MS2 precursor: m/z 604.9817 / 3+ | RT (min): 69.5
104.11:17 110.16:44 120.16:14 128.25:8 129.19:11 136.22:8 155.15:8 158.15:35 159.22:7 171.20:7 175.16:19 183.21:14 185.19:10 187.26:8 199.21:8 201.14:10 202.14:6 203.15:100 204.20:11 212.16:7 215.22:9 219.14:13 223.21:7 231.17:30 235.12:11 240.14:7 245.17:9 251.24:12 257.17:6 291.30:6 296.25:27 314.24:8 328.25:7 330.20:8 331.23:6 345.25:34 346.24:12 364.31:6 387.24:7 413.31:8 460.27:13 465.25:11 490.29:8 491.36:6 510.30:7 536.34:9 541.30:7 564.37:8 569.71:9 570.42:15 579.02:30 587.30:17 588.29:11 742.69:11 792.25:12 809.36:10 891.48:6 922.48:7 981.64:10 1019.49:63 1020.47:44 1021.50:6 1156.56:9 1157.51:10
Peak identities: 175.16 (y1 +R), 345.25 (y3 +GL), 460.27 (y4 +D), 809.36 (y7 +AM[Dioxidation]D), 922.48 (y8 +I), 1019.49 (y9 +P), 510.30 (y9²⁺), 1156.56 (y10 +H), 579.02 (y10²⁺), 742.69 (y13²⁺ +TLI), 231.17 (b2 +MV), 330.20 (b3 +V), 891.48 (b8), 158.15 (y1-NH3), 328.25 (y3-NH3), 413.31 (b4-H2O), 203.15 (a2), 792.25 (y14²⁺ or y7-NH3), 104.11 (imm M), 110.16 (imm H), 1020.47 (y9 isotope)
Rank 1: MVVTLIHPIAM[Dioxidation]DDGLR
Chance of being right: 90%
Modifications: dioxidation on M11 | Elemental formula: C78H133N21O24S2 | Order not fixed by the main ion series: M1-V2, T4-I6, A10-D12, G14-L15

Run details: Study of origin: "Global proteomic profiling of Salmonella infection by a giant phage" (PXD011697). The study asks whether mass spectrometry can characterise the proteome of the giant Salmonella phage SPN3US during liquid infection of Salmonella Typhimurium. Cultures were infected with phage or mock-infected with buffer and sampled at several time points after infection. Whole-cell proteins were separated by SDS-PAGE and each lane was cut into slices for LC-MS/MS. Conditions of this sample: organism: Salmonella enterica serovar Typhimurium; material: cells; medium: M9CA medium with glucose. enzyme=trypsin. The instrument was Orbitrap Fusion Lumos. The fragment scans are low resolution (about ±0.5 m/z).